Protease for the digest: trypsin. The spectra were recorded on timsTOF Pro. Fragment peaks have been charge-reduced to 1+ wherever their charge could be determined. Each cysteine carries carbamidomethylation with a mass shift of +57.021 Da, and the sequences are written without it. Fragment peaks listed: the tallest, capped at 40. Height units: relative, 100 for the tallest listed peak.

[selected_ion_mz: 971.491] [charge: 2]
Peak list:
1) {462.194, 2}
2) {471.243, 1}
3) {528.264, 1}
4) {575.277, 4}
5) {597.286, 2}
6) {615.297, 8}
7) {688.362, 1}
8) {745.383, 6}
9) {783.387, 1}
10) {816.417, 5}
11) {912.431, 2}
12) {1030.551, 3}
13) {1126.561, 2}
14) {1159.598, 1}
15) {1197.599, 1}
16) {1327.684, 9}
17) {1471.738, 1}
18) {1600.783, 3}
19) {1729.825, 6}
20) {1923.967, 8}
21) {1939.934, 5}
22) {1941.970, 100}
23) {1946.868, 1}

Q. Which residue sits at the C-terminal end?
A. Arginine, symbol R.

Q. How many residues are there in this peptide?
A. A total of 18 residues.

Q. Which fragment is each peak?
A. 462.194 (y(4)), 471.243 (b(4)), 528.264 (b(5)), 575.277 (y(5)), 597.286 (b(6)-H2O), 615.297 (b(6)), 688.362 (y(6)), 745.383 (y(7)), 783.387 (b(8)), 816.417 (y(8)), 912.431 (b(9)), 1030.551 (y(9)), 1126.561 (b(10)), 1159.598 (y(10)), 1197.599 (b(11)), 1327.684 (y(12)), 1471.738 (y(14)), 1600.783 (y(15)), 1729.825 (y(16)), 1941.970 (precursor)

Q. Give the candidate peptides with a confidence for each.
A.
1. VIEEGSPAEK[hydroxyisobutyryl]AGLLDGDR [90%]

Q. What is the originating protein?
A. Na(+)/H(+) exchange regulatory cofactor NHE-RF3 (Pdzk1, Q9JIL4), residues 37 to 54.

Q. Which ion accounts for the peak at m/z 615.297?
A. m/z 615.297 is due to b(6), that is, the first 6 residues (VIEEGS), charge 1+.

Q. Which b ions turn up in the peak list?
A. b4, b5, b6, b8, b9, b10 and b11.

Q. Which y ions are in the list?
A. y4, y5, y6, y7, y8, y9, y10, y12, y14, y15 and y16.